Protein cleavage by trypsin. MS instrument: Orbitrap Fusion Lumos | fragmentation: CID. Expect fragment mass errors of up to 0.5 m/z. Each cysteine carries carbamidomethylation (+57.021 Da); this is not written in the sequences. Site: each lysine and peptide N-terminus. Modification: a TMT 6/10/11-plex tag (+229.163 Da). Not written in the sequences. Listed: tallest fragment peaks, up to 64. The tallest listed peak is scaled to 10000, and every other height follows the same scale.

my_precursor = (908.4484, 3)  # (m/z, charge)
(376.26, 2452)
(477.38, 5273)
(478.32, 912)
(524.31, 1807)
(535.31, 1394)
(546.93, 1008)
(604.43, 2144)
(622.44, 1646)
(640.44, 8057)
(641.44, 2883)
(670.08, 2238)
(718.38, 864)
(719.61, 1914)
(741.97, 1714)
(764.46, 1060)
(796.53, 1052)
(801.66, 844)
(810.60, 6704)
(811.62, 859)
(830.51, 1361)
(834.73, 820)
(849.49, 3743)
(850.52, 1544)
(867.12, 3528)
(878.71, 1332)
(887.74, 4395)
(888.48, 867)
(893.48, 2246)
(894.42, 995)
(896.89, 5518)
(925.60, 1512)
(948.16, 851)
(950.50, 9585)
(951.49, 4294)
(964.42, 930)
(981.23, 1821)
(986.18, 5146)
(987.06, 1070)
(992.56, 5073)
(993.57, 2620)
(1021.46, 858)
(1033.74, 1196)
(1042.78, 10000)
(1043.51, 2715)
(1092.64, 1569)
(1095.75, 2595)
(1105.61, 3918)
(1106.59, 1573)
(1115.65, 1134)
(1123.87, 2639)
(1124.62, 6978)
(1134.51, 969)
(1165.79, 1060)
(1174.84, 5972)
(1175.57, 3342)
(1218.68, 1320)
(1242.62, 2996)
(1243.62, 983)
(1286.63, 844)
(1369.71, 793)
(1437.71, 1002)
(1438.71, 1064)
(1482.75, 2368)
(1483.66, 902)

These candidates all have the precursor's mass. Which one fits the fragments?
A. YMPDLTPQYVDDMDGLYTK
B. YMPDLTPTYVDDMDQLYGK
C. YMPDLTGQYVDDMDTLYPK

A

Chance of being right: 99%
Peaks accounted for:
y1	376.26
y2	477.38
y2 isotope	478.32
b2	524.31
y3-H2O	622.44
y3	640.44
y3 isotope	641.44
b9(2+)	670.08
b4-H2O	718.38
b10(2+)	719.61
y5	810.60
y5 isotope	811.62
b12(2+)	834.73
b5	849.49
b5 isotope	850.52
y13(2+)	887.74
y6	925.60
b6	950.50
b6 isotope	951.49
b15(2+)	986.18
b16-H2O(2+)	1033.74
b16(2+)	1042.78
b18(2+)	1174.84
b8	1175.57
y9	1286.63
b10	1437.71
b10 isotope	1438.71